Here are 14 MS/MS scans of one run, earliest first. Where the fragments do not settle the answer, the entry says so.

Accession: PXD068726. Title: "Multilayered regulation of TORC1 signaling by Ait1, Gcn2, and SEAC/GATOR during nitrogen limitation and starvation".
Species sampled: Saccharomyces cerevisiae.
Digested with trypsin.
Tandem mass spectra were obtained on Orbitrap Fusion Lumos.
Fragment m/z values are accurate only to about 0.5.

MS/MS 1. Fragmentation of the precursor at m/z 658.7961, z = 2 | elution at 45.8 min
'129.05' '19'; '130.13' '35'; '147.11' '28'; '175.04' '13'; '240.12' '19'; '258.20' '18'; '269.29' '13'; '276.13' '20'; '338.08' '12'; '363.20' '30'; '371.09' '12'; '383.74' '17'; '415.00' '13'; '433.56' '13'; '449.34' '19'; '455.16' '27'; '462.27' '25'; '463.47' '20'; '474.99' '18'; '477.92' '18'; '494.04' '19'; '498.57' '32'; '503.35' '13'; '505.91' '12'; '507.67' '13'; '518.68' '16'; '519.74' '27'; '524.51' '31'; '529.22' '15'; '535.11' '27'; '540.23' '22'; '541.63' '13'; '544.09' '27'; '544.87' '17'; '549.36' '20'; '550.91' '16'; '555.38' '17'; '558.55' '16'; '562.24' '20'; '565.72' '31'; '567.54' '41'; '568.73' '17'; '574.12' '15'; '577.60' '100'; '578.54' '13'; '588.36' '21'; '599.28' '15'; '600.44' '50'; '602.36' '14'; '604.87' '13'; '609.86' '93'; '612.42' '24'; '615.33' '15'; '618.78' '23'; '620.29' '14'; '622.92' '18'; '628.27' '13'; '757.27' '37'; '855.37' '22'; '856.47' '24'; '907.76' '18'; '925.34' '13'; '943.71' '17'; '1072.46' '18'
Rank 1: IS[Phospho]RSTDDVSEK, 55% / ISRS[Phospho]TDDVSEK, 30% / ISRST[Phospho]DDVSEK, 15%
Protein: APC/C-CDH1 modulator 1 (ACM1, Q08981)
Organism: Saccharomyces cerevisiae
Measured neutral mass: 1315.578 Da
What each peak is (first sequence):
- 130.13: y1-NH3
- 147.11: y1
- 258.20: y2-H2O
- 276.13: y2
- 363.20: y3
- 462.27: y4
- 602.36: y10(2+)
- 609.86: precursor-H3PO4(2+)
- 757.27: b7-H3PO4
- 855.37: b7
- 856.47: b8-H3PO4
- 1072.46: b10-H3PO4

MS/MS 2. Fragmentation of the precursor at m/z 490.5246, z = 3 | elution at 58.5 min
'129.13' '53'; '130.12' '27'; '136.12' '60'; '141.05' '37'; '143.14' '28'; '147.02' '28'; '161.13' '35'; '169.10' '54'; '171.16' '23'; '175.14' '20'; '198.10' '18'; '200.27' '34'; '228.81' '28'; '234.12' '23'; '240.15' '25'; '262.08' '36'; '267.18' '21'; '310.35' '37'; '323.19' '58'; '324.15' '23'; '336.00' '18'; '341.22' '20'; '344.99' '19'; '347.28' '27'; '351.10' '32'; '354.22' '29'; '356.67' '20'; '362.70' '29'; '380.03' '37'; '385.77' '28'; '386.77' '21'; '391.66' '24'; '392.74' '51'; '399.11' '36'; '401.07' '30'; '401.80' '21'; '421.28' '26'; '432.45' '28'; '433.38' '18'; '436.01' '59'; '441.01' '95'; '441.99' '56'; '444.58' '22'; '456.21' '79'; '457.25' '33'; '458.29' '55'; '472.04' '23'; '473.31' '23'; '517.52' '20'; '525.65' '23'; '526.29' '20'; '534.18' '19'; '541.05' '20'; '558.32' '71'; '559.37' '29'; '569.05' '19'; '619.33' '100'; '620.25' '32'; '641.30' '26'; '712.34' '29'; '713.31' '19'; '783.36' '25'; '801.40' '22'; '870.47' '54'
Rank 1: TS[Phospho]SQSS[Phospho]IYGHSR, 35% / TSS[Phospho]QSS[Phospho]IYGHSR, 30% / T[Phospho]SSQSS[Phospho]IYGHSR, 20% / TSSQS[Phospho]S[Phospho]IYGHSR, 5%
Protein: Protein SSD1 (SSD1, P24276)
Organism: Saccharomyces cerevisiae
Measured neutral mass: 1468.552 Da
What each peak is (first sequence):
- 136.12: imm(Y)
- 171.16: b2-H3PO4
- 175.14: y1
- 200.27: y3(2+)
- 228.81: y4(2+)
- 262.08: y2
- 310.35: y5(2+)
- 399.11: y3
- 456.21: y4
- 457.25: y4+i
- 458.29: precursor-H3PO4(3+)
- 473.31: b5-H3PO4
- 619.33: y5
- 620.25: y5+i
- 801.40: y7-H3PO4

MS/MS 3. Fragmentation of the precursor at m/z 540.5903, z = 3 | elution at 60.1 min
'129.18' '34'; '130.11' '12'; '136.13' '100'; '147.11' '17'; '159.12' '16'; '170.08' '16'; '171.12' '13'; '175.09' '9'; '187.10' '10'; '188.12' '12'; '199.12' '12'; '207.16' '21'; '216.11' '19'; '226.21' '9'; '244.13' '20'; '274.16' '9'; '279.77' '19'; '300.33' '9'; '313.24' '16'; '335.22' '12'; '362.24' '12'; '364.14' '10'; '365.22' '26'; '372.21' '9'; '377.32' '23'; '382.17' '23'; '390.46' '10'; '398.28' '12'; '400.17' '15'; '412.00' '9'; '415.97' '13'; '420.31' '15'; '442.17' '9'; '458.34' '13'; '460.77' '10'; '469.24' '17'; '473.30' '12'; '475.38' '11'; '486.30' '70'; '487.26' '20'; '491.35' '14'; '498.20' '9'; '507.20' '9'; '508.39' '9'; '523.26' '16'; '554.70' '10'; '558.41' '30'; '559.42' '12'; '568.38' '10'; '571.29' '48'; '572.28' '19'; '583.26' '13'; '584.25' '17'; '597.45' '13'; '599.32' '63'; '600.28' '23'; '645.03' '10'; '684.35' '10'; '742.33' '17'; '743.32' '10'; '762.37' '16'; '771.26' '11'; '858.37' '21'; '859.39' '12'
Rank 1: RNTNIYSSSVSS[Phospho]PK, 80% / RNTNIYSSSVS[Phospho]SPK, 15%
Protein: Cytokinesis protein 3 (CYK3, Q07533)
Organism: Saccharomyces cerevisiae
Measured neutral mass: 1618.749 Da
What each peak is (first sequence):
- 129.18: a1 or y1-H2O
- 136.13: imm(Y)
- 147.11: y1
- 244.13: y2
- 300.33: b5(2+)
- 313.24: y3-H3PO4
- 372.21: b3
- 400.17: y4-H3PO4
- 486.30: b4
- 487.26: b4+i
- 498.20: y4
- 571.29: a5
- 599.32: b5
- 600.28: b5+i
- 684.35: y6
- 762.37: b6
- 771.26: y7
- 858.37: y8
- 859.39: y8+i

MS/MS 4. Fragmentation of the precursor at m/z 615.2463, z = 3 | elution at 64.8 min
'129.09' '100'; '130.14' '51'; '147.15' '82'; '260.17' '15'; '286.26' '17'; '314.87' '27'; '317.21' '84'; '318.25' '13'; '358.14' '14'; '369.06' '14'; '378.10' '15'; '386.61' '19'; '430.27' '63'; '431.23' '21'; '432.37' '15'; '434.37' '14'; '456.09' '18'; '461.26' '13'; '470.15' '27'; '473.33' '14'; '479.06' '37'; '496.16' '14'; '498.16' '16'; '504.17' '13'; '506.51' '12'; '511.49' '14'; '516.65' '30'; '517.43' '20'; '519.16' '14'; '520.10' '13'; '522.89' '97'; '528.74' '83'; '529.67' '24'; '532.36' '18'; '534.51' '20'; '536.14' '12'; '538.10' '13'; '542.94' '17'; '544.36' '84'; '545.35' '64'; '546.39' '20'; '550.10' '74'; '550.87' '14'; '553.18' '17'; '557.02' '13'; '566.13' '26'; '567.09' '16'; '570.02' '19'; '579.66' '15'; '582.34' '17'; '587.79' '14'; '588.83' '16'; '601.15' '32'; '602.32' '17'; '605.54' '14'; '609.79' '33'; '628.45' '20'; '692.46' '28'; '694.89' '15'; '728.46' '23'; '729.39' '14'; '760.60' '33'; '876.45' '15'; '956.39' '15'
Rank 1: KKTDDS[Phospho]DS[Phospho]DM[Oxidation]DIGIK, 65% / KKT[Phospho]DDSDS[Phospho]DM[Oxidation]DIGIK, 30%
Protein: Pre-rRNA-processing protein ESF1 (ESF1, Q06344)
Organism: Saccharomyces cerevisiae
Measured neutral mass: 1842.717 Da
What each peak is (first sequence):
- 129.09: y1-H2O or b2(2+)
- 147.15: y1
- 260.17: y2
- 317.21: y3
- 386.61: b7-H3PO4(2+)
- 430.27: y4
- 431.23: y4+i
- 470.15: b8-H3PO4(2+)
- 473.33: b4
- 519.16: b8(2+)
- 601.15: b10-H3PO4(2+)
- 692.46: y6
- 694.89: y12-H3PO4(2+)
- 876.45: y8-H3PO4

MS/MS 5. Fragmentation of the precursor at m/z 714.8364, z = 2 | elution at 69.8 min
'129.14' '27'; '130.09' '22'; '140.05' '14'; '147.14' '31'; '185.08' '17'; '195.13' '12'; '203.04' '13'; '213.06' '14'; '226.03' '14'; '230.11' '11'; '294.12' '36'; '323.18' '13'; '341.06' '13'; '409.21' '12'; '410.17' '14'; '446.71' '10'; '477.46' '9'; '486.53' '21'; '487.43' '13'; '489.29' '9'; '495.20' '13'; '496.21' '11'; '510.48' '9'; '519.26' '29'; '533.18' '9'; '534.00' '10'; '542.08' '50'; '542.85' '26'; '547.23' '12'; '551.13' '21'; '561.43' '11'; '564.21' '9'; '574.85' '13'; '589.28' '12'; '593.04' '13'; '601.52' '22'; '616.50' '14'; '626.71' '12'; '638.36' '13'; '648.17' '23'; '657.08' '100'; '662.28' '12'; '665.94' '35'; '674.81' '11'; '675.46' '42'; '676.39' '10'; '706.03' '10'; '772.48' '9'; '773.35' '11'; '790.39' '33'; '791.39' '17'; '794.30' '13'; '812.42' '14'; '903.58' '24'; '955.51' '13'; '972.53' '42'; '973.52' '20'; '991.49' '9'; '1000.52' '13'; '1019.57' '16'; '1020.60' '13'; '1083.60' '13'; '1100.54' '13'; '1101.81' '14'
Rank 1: ETQS[Phospho]LDRPQFK, 55% / ET[Phospho]QSLDRPQFK, 40%
Protein: Filament protein FIN1 (FIN1, Q03898)
Organism: Saccharomyces cerevisiae
Measured neutral mass: 1427.658 Da
What each peak is (first sequence):
- 129.14: y1-H2O
- 147.14: y1
- 203.04: a2
- 213.06: b2-H2O
- 294.12: y2
- 341.06: b3-H2O
- 519.26: y4
- 601.52: y10-H3PO4(2+)
- 665.94: precursor-H3PO4(2+)
- 675.46: y5
- 676.39: y5+i
- 706.03: precursor-H2O(2+)
- 773.35: y6-NH3
- 790.39: y6
- 791.39: y6+i
- 812.42: b7-H3PO4
- 903.58: y7
- 972.53: y8-H3PO4
- 973.52: y8-H3PO4+i
- 1100.54: y9-H3PO4

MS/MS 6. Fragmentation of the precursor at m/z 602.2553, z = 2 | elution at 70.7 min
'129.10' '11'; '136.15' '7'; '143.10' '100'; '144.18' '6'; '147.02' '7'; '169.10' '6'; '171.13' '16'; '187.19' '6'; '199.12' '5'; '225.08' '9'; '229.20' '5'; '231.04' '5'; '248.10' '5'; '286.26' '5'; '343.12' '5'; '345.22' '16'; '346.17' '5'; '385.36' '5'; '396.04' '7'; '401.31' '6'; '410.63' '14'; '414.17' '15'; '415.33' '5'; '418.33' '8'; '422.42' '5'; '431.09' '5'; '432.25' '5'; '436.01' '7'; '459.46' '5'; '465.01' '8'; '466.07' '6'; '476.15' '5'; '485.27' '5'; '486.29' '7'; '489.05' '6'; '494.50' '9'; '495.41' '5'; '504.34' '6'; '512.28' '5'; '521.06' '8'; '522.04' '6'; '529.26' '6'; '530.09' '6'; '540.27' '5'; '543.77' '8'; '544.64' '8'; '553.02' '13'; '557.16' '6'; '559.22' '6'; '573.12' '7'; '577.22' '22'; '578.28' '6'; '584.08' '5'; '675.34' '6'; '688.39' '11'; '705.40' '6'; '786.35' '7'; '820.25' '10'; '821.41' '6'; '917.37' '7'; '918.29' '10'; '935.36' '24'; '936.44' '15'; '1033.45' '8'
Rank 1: GIDDQYS[Phospho]PTK, 99%
Calculated mass: 1202.4856 Da
Matched intensity: 56%
Protein: Protein MTL1 (MTL1, P53214)
Organism: Saccharomyces cerevisiae
Measured neutral mass: 1202.496 Da
What each peak is:
- 129.10: y1-H2O
- 136.15: imm(Y)
- 143.10: a2
- 147.02: y1
- 171.13: b2
- 248.10: y2
- 286.26: b3
- 345.22: y3
- 401.31: b4
- 410.63: y7-H3PO4(2+)
- 414.17: y4-H3PO4
- 415.33: y4-H3PO4+i
- 529.26: b5
- 577.22: y5-H3PO4
- 578.28: y5-H3PO4+i
- 705.40: y6-H3PO4
- 786.35: y6-NH3
- 820.25: y7-H3PO4
- 821.41: y7-H3PO4+i
- 918.29: y7
- 935.36: y8-H3PO4
- 936.44: y8-H3PO4+i
- 1033.45: y8

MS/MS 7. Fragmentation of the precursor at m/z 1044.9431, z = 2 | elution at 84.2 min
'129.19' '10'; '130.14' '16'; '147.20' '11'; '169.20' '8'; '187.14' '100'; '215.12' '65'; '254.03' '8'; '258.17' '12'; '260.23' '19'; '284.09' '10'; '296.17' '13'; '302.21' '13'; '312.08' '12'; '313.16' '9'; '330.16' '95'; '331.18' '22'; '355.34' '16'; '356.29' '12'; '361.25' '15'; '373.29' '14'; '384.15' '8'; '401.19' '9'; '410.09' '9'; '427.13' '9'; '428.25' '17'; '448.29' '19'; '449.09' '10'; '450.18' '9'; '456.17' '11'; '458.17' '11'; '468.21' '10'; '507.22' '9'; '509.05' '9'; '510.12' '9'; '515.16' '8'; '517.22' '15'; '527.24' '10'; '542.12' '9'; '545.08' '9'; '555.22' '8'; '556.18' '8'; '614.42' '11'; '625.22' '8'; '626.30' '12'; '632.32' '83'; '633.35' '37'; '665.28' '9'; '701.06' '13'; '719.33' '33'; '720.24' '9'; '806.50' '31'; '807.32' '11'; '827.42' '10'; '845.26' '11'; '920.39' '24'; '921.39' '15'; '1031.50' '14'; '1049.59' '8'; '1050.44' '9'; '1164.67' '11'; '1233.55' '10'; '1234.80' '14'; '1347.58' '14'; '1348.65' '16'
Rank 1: DVDVSGANS[Phospho]DENSSPSSTIK, 95%
Calculated mass: 2087.8532 Da
Matched intensity: 64%
Protein: Centromere DNA-binding protein complex CBF3 subunit C (CTF13, P35203)
Organism: Saccharomyces cerevisiae
Measured neutral mass: 2087.872 Da
What each peak is:
- 129.19: y1-H2O
- 130.14: y1-NH3
- 147.20: y1
- 187.14: a2
- 215.12: b2
- 260.23: y2
- 302.21: a3
- 312.08: b3-H2O
- 330.16: b3
- 361.25: y3
- 401.19: a4
- 448.29: y4
- 555.22: b6-H2O
- 626.30: b7-H2O
- 632.32: y6
- 633.35: y6+i
- 719.33: y7
- 720.24: y7+i
- 806.50: y8
- 807.32: y8+i
- 827.42: b9-H3PO4
- 920.39: y9
- 921.39: y9+i
- 1031.50: y10-H2O
- 1049.59: y10
- 1164.67: y11
- 1233.55: y12-H3PO4
- 1347.58: y13-H3PO4

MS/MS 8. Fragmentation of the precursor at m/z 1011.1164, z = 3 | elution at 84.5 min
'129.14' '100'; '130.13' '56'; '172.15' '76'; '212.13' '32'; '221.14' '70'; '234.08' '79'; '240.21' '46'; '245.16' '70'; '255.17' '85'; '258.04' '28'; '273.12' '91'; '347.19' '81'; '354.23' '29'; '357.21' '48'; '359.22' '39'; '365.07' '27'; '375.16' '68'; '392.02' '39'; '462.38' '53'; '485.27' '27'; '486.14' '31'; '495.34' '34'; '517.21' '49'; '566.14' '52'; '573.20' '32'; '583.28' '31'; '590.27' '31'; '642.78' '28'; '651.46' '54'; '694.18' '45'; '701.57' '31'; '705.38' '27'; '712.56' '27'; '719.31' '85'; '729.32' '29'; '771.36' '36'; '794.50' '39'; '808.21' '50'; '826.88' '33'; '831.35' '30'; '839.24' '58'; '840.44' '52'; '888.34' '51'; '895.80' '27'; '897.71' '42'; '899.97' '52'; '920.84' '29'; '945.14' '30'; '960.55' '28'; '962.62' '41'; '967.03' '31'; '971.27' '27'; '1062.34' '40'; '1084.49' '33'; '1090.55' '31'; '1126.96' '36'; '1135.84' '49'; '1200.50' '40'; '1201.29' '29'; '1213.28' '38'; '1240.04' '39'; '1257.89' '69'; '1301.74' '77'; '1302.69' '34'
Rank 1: GNTFDEES[Phospho]GQAQKEEPDEKIEQDISK, 80% / GNT[Phospho]FDEESGQAQKEEPDEKIEQDISK, 10%
Protein: Uncharacterized membrane protein YDR090C (YDR090C, Q03193)
Organism: Saccharomyces cerevisiae
Measured neutral mass: 3030.327 Da
What each peak is (first sequence):
- 129.14: y1-H2O
- 172.15: b2
- 234.08: y2
- 245.16: a3
- 273.12: b3
- 347.19: y3
- 462.38: y4
- 590.27: y5
- 719.31: y6
- 895.80: b23(3+)
- 920.84: y23(3+)
- 960.55: y8
- 1301.74: y11
- 1302.69: y11+i

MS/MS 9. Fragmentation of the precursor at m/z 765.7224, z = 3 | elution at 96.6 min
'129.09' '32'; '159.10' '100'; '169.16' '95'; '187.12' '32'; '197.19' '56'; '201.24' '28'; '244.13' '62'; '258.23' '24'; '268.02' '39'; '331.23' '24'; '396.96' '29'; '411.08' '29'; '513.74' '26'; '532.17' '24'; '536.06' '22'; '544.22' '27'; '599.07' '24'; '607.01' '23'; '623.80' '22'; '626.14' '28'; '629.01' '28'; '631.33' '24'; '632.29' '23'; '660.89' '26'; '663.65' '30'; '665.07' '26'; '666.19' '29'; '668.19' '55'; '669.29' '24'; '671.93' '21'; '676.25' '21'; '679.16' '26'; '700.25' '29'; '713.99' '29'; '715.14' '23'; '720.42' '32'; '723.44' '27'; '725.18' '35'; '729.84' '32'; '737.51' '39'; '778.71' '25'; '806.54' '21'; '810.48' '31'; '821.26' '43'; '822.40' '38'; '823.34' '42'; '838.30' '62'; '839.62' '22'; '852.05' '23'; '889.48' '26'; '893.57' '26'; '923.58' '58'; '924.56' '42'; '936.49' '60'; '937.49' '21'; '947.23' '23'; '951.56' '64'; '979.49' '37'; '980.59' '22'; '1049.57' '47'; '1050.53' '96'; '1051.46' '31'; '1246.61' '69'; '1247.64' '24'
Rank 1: RNQSS[Phospho]LGLIPVASATSNTSSPK, 55% / RNQS[Phospho]SLGLIPVASATSNTSSPK, 45%
Protein: Vacuolar membrane protein YNL058C (YNL058C, P53947)
Organism: Saccharomyces cerevisiae
Measured neutral mass: 2294.145 Da
What each peak is (first sequence):
- 129.09: a1 or y1-H2O
- 244.13: y2
- 331.23: y3
- 623.80: y13(2+) or b11(2+)
- 720.42: y7
- 823.34: b7
- 936.49: b8
- 937.49: b8+i
- 951.56: b9-H3PO4
- 979.49: y10
- 980.59: y10+i
- 1049.57: b9
- 1050.53: y11
- 1051.46: y11+i
- 1246.61: y13
- 1247.64: y13+i

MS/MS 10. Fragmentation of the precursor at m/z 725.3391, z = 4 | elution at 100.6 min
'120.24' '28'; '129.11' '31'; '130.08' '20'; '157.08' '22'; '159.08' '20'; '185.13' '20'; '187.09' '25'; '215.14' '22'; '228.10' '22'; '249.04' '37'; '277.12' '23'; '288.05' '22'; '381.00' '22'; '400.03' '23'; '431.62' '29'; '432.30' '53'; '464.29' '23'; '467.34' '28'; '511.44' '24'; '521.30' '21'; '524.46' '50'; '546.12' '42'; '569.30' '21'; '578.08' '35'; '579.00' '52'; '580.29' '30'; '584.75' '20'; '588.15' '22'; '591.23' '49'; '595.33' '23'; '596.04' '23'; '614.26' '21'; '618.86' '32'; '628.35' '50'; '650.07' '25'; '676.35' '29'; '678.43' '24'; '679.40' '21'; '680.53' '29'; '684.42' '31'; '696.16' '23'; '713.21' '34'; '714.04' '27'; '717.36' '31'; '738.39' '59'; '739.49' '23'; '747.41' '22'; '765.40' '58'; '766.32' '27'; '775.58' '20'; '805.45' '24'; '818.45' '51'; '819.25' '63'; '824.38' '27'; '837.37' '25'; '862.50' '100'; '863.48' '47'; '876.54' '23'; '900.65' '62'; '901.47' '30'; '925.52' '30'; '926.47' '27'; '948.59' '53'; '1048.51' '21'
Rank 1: TLGHDHGDHGEVTS[Phospho]IDVDAPSSGFVIR, 65% / TLGHDHGDHGEVT[Phospho]SIDVDAPSSGFVIR, 30%
Protein: Zinc-regulated transporter 2 (ZRT2, Q12436)
Organism: Saccharomyces cerevisiae
Measured neutral mass: 2897.327 Da
What each peak is (first sequence):
- 120.24: imm(F)
- 157.08: y1-H2O
- 187.09: a2
- 215.14: b2
- 288.05: y2
- 467.34: y9(2+)
- 579.00: b11(2+)
- 584.75: b16(3+)
- 591.23: y5
- 628.35: b12(2+)
- 678.43: y6
- 713.21: b14-H3PO4(2+)
- 747.41: y7-H2O
- 765.40: y7
- 766.32: y7+i
- 819.25: b15(2+)
- 862.50: y8
- 863.48: y8+i
- 876.54: b16(2+) or y24(3+)
- 1048.51: y10

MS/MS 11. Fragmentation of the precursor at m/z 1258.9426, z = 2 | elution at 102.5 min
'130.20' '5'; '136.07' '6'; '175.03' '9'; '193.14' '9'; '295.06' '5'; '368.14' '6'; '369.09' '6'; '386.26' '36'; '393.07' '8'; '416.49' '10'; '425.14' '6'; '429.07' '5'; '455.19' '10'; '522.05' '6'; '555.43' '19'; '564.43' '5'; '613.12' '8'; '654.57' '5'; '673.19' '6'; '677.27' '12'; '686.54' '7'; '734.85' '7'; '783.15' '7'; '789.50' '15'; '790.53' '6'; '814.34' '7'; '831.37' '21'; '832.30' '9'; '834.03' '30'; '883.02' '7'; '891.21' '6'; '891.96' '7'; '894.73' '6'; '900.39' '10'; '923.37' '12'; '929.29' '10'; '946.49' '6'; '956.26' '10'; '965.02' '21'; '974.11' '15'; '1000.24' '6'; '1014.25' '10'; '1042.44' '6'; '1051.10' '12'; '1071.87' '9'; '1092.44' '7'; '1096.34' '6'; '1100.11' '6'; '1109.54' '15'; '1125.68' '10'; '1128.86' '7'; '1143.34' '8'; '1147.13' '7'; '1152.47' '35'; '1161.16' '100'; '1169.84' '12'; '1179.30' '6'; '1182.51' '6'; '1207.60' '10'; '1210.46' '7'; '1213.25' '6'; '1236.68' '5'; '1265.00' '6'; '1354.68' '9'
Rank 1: GYGDFDS[Phospho]EDEDYDYGRS[Phospho]PNR, 98%
Calculated mass: 2515.8479 Da
Matched intensity: 27%
Protein: Protein YSC84 (YSC84, P32793)
Organism: Saccharomyces cerevisiae
Measured neutral mass: 2515.871 Da
What each peak is:
- 136.07: imm(Y)
- 175.03: y1
- 193.14: a2
- 368.14: y3-H2O
- 386.26: y3
- 393.07: b4
- 455.19: y4-H3PO4
- 522.05: b5-H2O
- 677.27: y11-H3PO4(2+)
- 734.85: y12-H3PO4(2+)
- 831.37: y7-H3PO4
- 832.30: y7-H3PO4+i
- 883.02: y14-H3PO4(2+)
- 929.29: y7
- 946.49: y8-H3PO4
- 1100.11: y18-H3PO4(2+)
- 1109.54: y9-H3PO4
- 1207.60: y9

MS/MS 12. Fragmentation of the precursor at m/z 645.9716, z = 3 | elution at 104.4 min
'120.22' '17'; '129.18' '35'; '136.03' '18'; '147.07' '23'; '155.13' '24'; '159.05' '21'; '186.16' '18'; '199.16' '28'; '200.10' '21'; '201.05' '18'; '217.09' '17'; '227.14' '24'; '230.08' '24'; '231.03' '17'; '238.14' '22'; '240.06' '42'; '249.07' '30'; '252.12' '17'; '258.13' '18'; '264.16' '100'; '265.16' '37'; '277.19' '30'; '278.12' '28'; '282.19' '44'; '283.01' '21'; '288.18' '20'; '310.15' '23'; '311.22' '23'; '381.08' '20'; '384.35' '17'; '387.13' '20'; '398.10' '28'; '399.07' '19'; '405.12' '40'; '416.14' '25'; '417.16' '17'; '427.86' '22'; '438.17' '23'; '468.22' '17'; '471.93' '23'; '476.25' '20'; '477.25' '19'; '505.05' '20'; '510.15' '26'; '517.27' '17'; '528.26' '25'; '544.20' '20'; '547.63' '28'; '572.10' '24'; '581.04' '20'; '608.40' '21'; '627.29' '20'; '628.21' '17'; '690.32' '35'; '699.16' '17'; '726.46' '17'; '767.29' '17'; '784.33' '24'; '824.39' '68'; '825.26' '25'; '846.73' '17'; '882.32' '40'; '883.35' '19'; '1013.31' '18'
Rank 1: KTS[Phospho]IQDEMVGSLEQYK, 80% / KT[Phospho]SIQDEMVGSLEQYK, 15%
Protein: Serine/threonine-protein kinase KSP1 (KSP1, P38691)
Organism: Saccharomyces cerevisiae
Measured neutral mass: 1934.893 Da
What each peak is (first sequence):
- 136.03: imm(Y)
- 147.07: y1
- 199.16: b3(2+)
- 230.08: b2
- 310.15: y2
- 384.35: y6(2+)
- 438.17: y3
- 510.15: b4
- 528.26: y9(2+)
- 767.29: y6
- 784.33: b7-H3PO4
- 824.39: y7
- 825.26: y7+i
- 882.32: b7
- 883.35: b7+i
- 1013.31: b8

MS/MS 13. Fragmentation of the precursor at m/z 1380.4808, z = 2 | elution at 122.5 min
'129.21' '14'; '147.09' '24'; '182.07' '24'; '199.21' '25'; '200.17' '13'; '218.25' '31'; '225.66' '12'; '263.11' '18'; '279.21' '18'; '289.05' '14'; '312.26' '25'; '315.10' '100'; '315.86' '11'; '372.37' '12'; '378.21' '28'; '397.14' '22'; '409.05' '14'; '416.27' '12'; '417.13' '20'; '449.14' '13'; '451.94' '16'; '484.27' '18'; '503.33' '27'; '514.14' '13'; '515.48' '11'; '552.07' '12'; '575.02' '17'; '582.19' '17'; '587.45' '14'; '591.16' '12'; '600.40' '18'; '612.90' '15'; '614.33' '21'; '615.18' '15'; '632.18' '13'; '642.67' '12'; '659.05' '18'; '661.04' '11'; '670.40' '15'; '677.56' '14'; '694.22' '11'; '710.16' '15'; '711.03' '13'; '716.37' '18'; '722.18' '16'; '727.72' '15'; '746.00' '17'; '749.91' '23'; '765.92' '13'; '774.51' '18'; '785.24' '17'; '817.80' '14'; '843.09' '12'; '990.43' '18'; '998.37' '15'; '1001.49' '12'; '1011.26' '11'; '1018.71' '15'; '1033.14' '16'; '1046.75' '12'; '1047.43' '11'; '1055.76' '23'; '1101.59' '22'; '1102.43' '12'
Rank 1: DM[Oxidation]DADDS[Phospho]S[Phospho]DDEDGDLNELESTPAK, 70% / DM[Oxidation]DADDSS[Phospho]DDEDGDLNELES[Phospho]TPAK, 10% / DM[Oxidation]DADDS[Phospho]SDDEDGDLNELES[Phospho]TPAK, 5%
Protein: Guanine nucleotide exchange factor SRM1 (SRM1, P21827)
Organism: Saccharomyces cerevisiae
Measured neutral mass: 2758.947 Da
What each peak is (first sequence):
- 129.21: y1-H2O
- 147.09: y1
- 218.25: y2
- 263.11: b2
- 315.10: y3
- 378.21: b3
- 416.27: y4
- 449.14: b4
- 503.33: y5
- 614.33: y6-H2O
- 632.18: y6
- 1101.59: y10
- 1102.43: y10+i

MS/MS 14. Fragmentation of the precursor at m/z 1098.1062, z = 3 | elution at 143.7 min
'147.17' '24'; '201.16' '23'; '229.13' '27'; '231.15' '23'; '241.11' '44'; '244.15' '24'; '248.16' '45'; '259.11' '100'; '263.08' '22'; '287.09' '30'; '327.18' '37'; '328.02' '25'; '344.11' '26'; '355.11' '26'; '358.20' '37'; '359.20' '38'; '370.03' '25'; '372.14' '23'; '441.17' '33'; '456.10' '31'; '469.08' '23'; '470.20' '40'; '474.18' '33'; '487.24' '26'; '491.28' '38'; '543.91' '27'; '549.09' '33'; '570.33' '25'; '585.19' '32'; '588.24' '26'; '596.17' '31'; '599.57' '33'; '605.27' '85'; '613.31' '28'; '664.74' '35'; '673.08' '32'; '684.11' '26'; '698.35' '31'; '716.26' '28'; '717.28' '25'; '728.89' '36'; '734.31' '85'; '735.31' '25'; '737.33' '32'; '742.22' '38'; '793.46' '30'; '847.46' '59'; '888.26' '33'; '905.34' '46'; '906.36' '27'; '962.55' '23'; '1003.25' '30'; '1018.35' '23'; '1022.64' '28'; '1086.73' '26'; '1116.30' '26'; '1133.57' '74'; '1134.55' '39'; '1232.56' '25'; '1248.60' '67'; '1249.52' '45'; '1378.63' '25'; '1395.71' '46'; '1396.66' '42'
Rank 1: SGNIS[Phospho]GDEYLS[Phospho]QEEEVFDGNDIENNETK, 90%
Calculated mass: 3291.2654 Da
Matched intensity: 54%
Protein: Transcription initiation factor IIF subunit beta (TFG2, P41896)
Organism: Saccharomyces cerevisiae
Measured neutral mass: 3291.297 Da
What each peak is:
- 147.17: y1
- 231.15: a3 or y2-NH3
- 241.11: b3-H2O
- 248.16: y2
- 259.11: b3
- 355.11: b4-NH3
- 372.14: b4
- 441.17: b5-H3PO4
- 491.28: y4
- 588.24: y5-NH3
- 596.17: b6
- 605.27: y5
- 613.31: b7-H3PO4
- 698.35: y12(2+)
- 716.26: y6-H2O
- 734.31: y6
- 735.31: y6+i
- 847.46: y7
- 905.34: b9-H3PO4
- 906.36: b9-H3PO4+i
- 962.55: y8
- 1003.25: b9
- 1133.57: y10
- 1134.55: y10+i
- 1248.60: y11
- 1249.52: y11+i
- 1378.63: y12-NH3
- 1395.71: y12
- 1396.66: y12+i